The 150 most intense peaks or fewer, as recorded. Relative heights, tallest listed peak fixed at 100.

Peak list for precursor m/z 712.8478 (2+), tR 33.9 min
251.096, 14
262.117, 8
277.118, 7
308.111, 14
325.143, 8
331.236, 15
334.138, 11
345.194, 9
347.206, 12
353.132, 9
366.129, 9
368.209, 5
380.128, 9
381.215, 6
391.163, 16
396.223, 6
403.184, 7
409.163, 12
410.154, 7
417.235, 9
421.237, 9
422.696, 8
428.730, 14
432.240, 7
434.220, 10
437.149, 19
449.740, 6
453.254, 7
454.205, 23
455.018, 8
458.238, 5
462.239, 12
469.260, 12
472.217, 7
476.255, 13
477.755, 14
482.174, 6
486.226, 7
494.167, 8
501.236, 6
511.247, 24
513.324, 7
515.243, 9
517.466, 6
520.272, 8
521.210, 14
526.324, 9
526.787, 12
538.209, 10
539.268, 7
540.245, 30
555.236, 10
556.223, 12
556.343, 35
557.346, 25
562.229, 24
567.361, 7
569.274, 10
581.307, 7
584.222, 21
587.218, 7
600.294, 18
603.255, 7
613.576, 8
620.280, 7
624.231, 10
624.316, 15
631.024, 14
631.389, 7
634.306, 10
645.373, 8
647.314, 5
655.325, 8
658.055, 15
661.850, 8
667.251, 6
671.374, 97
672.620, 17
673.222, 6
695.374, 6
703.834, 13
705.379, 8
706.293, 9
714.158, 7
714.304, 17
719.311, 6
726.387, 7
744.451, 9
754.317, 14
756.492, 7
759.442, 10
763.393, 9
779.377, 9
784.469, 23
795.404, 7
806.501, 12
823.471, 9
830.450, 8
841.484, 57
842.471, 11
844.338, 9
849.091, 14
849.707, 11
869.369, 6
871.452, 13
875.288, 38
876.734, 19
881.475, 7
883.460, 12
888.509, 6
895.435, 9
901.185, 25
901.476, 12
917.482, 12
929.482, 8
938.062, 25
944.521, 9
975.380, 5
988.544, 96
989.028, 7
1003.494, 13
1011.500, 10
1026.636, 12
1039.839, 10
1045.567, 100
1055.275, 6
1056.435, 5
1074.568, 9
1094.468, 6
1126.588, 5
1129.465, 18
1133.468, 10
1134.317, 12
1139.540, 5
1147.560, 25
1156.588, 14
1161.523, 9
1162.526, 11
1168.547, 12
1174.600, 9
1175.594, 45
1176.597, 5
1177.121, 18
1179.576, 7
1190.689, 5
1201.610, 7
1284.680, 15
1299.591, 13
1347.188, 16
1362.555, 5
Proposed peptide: CFEGFGIDGPAIAK
Conf.: very strong, 99%
Intensity explained: 31%; Cleavages seen: 8 of 13; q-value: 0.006; Species: Homo sapiens; Residues whose order the peaks leave open: C1-F2, G9-A11, I12-K14
Fragment assignments:
- 1045.567: y11
- 671.374: y7
- 988.544: y10
- 841.484: y9
- 556.343: y6
- 557.346: y6 iso1
- 784.469: y8
- 584.222: b5
- 437.149: b4
- 391.163: int(EGFG)
- 331.236: y3
- 754.317: b7
- 1156.588: y12-H2O
- 703.834: precursor-H2O^2+
- 556.223: a5
- 334.138: int(FEG)
- 1174.600: y12
- 421.237: y9^2+
- 823.471: y9-H2O
- 380.128: b3
- 262.117: int(GFG)
- 1094.468: b11

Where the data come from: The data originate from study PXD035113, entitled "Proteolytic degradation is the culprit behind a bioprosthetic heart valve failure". The specimen is from Homo sapiens. Digestion of the proteins employed trypsin. Spectra were acquired on maXis.